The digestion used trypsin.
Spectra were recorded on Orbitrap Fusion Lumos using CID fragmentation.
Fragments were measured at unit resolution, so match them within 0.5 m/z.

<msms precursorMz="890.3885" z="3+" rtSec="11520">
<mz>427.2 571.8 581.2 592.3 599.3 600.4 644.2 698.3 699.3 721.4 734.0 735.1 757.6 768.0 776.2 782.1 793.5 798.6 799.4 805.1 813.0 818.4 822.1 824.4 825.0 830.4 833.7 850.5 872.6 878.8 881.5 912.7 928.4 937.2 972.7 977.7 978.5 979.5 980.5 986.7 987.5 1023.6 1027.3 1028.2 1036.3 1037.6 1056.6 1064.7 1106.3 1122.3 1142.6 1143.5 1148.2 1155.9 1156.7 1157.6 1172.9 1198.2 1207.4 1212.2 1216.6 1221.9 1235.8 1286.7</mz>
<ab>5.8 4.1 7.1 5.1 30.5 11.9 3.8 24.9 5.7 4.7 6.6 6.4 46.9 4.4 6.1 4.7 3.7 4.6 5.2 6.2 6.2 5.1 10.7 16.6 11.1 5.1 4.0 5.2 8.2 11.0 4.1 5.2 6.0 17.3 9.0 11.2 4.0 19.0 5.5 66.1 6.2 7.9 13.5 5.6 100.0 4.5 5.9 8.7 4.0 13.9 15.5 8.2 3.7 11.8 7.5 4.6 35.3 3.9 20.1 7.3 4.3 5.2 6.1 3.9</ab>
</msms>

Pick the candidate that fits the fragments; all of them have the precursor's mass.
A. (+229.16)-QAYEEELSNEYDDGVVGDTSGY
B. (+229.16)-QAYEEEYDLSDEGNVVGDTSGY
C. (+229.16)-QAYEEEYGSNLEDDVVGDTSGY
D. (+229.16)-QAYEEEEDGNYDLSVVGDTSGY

C ((+229.16)-QAYEEEYGSNLEDDVVGDTSGY). Matched b and y ions by option: 7 for A, 9 for B, 12 for C and 7 for D.

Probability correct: 0.99
Peaks accounted for: y4 (427.2); y6-H2O (581.2); b3 (592.3); y6 (599.3); y6 M+1 (600.4); y7 (698.3); y7 M+1 (699.3); b4 (721.4); b11++ (757.6); b12++ (822.1); b5 (850.5); b14++ (937.2); b15-H2O++ (977.7); b6 (979.5); b6 M+1 (980.5); b15++ (986.7); b16-H2O++ or y10 (1027.3); b16++ (1036.3); b17++ (1064.7); b18++ (1122.3); b7 (1142.6); b7 M+1 (1143.5); b19++ (1172.9); b9 (1286.7)